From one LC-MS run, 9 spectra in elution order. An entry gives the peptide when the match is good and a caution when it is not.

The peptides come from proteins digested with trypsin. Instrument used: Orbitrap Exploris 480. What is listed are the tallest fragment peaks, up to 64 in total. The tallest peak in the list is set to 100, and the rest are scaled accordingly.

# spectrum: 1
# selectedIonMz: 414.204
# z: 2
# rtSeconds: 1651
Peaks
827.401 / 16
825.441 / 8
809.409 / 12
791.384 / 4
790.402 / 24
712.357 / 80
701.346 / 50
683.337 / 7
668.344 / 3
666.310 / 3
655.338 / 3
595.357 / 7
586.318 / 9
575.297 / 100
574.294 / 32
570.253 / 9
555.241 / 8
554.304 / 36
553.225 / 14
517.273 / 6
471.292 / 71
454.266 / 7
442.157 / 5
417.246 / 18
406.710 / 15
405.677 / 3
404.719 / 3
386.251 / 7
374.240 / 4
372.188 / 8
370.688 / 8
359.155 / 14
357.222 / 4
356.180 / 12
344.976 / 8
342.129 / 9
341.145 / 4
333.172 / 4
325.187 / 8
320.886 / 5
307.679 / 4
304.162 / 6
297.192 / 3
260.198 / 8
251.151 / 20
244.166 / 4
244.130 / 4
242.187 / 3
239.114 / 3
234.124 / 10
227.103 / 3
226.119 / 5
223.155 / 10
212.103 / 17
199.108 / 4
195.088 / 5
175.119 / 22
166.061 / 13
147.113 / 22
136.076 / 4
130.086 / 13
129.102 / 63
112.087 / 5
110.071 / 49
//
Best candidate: SGEHLER
Posterior probability: 90%
Explained peaks:
110.071: imm(H)
112.087: imm(R-17)
175.119: y1
304.162: y2
333.172: y5-18^2
370.688: y6^2
417.246: y3
554.304: y4
827.401: precursor

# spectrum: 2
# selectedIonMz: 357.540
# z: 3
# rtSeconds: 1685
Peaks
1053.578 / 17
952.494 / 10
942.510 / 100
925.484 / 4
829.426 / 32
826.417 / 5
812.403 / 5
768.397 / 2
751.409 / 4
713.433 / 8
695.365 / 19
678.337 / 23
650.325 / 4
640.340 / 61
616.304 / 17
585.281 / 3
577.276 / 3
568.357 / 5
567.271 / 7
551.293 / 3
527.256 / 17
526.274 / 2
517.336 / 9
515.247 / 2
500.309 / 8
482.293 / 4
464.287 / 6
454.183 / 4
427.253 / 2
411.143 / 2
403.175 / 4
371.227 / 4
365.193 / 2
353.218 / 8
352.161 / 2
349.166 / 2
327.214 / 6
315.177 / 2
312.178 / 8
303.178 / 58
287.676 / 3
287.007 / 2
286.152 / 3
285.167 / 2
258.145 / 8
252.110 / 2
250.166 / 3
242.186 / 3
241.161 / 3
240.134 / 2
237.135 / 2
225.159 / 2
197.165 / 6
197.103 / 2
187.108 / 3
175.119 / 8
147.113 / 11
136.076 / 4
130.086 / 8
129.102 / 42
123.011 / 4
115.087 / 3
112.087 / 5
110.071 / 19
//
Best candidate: KLGRPTDQR
Posterior probability: 98%
Explained peaks:
112.087: imm(R-17)
175.119: y1
225.159: b2-17
242.186: b2
285.167: y2-18
286.152: y2-17
303.178: y2
327.214: internal LGR
616.304: y5
751.409: b7-17
812.403: y7-17
829.426: y7
925.484: y8-17
942.510: y8

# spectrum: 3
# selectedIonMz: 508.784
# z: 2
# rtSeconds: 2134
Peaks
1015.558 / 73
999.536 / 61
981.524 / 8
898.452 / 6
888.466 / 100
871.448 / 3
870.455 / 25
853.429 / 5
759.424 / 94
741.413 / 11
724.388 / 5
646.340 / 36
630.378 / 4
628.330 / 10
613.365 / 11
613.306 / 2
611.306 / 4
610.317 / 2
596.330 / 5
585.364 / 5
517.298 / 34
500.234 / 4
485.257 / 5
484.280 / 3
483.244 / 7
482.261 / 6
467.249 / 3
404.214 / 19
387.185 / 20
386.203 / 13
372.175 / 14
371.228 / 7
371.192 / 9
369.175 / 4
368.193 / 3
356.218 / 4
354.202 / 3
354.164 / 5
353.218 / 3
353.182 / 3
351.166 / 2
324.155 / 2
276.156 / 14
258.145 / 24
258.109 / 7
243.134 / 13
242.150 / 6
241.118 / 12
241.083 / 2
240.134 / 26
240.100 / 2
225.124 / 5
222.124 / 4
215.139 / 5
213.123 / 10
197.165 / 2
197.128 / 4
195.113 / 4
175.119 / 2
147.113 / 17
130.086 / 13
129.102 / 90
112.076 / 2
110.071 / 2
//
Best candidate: LEKQIEEK
Posterior probability: 70%
Next best: other (prob. 30%)
Explained peaks:
129.102: y1-18
130.086: y1-17
147.113: y1
215.139: a2
225.124: b2-18
243.134: b2
258.145: y2-18
276.156: y2
353.182: internal QIE-18
353.218: b3-18
354.164: internal IEE-18
354.202: b3-17
368.193: internal EKQ-18
371.192: internal QIE
371.228: b3
372.175: internal IEE
386.203: internal EKQ
387.185: y3-18
482.261: b4-17
500.234: internal QIEE
628.330: y5-18
646.340: y5
724.388: b6-17
741.413: b6
853.429: b7-17
870.455: b7

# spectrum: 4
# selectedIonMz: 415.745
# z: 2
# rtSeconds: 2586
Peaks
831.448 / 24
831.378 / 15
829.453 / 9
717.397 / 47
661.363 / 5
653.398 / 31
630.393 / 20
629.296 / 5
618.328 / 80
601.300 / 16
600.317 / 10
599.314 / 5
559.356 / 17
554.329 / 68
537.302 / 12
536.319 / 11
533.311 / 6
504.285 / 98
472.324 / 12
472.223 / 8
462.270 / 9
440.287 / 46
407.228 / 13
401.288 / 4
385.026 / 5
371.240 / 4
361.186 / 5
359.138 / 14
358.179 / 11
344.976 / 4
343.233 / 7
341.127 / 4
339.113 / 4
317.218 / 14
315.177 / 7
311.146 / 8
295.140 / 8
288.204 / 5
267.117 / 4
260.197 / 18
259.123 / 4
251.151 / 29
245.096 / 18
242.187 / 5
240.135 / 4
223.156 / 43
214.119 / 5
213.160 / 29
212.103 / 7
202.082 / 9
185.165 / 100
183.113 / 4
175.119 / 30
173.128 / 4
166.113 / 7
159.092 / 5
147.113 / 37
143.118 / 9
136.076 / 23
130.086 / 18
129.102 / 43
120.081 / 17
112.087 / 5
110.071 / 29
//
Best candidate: IVNPM(ox)IK
Posterior probability: 99%
Explained peaks:
129.102: y1-18
130.086: y1-17
147.113: y1
185.165: a2
213.160: b2
242.187: y2-18
260.197: y2
343.233: y3-64
358.179: internal PM(ox)I
359.138: internal NPM(ox)
407.228: y3
440.287: y4-64
472.223: internal NPM(ox)I
504.285: y4
554.329: y5-64
601.300: y5-17
618.328: y5
653.398: y6-64
717.397: y6

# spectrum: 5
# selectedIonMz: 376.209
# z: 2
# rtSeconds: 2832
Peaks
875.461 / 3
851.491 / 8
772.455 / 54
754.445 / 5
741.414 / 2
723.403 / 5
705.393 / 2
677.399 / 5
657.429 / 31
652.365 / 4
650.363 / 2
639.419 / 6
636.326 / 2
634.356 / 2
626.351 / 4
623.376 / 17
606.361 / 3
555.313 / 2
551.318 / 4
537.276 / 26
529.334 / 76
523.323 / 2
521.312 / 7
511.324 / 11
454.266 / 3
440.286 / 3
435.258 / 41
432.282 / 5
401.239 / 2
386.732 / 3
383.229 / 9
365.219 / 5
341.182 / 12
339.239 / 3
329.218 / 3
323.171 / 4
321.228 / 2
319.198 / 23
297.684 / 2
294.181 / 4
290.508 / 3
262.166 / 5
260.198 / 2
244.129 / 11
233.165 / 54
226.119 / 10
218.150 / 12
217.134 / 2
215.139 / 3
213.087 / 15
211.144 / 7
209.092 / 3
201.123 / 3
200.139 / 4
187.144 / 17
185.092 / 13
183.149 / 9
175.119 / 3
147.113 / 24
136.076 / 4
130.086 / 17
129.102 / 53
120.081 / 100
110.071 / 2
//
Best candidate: unassigned

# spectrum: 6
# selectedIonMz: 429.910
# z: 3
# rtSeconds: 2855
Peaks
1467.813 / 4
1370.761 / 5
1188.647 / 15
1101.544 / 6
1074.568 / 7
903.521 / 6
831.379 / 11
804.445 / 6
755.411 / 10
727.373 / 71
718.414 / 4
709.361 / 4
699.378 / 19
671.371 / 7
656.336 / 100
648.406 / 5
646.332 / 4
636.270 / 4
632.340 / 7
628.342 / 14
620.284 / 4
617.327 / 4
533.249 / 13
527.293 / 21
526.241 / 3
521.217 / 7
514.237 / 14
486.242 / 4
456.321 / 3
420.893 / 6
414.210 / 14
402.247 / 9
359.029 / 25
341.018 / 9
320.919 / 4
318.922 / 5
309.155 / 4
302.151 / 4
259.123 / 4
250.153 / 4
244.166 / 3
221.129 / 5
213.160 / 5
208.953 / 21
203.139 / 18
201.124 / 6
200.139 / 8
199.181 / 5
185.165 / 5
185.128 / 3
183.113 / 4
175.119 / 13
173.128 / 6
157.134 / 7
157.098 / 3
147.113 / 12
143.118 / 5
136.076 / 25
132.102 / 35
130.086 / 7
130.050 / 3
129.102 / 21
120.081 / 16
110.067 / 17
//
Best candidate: VGDLVEIKGETK
Posterior probability: 70%
Next best: other (prob. 30%)
Explained peaks:
129.102: a2
130.086: y1-17
147.113: y1
157.098: b2
804.445: y7
903.521: y8
1188.647: y11

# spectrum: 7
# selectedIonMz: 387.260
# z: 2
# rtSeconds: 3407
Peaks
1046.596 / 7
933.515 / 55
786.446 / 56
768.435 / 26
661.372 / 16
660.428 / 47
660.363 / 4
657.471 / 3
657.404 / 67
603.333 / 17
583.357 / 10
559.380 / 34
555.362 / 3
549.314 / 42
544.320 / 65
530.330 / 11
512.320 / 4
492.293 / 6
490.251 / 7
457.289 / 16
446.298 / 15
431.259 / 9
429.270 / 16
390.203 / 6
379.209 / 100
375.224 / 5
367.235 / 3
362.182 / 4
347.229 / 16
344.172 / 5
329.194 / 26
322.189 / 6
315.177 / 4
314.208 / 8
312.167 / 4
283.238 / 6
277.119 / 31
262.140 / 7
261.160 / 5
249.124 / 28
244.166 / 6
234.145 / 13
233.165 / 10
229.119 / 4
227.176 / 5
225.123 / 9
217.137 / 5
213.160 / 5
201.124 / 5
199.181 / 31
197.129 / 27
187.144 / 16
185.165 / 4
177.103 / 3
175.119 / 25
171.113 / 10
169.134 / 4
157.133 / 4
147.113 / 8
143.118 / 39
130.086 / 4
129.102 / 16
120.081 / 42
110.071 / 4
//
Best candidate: LVTILSK
Posterior probability: 80%
Next best: other (prob. 20%)
Explained peaks:
129.102: y1-18
130.086: y1-17
147.113: y1
185.165: a2
213.160: b2
234.145: y2
314.208: b3
347.229: y3
660.428: y6

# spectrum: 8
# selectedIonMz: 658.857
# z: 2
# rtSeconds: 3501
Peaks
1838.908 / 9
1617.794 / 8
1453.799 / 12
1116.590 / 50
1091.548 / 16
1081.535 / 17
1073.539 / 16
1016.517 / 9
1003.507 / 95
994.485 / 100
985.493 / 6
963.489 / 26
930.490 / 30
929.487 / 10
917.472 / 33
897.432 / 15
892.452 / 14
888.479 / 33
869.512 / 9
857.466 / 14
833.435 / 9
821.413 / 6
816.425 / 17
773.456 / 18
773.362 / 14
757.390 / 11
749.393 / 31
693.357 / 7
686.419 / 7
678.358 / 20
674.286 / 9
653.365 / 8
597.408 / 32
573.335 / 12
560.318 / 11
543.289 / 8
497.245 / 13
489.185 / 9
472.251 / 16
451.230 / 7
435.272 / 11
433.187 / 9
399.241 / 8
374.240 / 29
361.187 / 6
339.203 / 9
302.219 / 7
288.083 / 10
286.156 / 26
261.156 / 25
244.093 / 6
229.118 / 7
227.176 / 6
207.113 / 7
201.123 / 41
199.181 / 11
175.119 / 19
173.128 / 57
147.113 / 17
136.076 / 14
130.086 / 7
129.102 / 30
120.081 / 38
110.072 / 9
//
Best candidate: SLIDDSIQQAVK
Posterior probability: 99%
Explained peaks:
129.102: y1-18
130.086: y1-17
147.113: y1
173.128: a2
201.123: b2
573.335: y5
686.419: y6
773.456: y7
888.479: y8
985.493: y9-18
1003.507: y9
1116.590: y10

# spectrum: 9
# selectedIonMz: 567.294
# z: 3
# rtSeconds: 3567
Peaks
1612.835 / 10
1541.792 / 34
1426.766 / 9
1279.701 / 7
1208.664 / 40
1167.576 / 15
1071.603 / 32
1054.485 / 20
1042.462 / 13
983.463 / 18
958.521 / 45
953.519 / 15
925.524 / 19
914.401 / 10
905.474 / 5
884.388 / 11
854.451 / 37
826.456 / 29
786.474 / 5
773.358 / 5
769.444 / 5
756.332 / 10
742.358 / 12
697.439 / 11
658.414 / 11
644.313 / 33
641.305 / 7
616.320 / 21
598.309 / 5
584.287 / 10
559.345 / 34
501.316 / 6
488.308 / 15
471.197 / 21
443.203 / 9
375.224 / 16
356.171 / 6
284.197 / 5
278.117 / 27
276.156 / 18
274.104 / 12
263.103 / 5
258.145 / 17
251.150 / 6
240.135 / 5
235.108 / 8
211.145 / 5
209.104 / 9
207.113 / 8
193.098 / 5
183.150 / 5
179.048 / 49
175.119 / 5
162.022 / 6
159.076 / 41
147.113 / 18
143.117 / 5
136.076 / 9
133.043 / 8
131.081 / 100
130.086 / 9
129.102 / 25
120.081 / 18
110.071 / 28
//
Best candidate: LGAGPMGGDSQAGIDLLK
Posterior probability: 70%
Next best: LGAGPMGGDSAQGIDLLK (prob. 20%)
The peaks leave doubt about the order of one residue pair.
Explained peaks under the best match:
129.102: y1-18
130.086: y1-17
143.117: a2
147.113: y1
488.308: y4
584.287: b7
641.305: b8
644.313: y13-17^2
658.414: y6
756.332: b9
1042.462: b12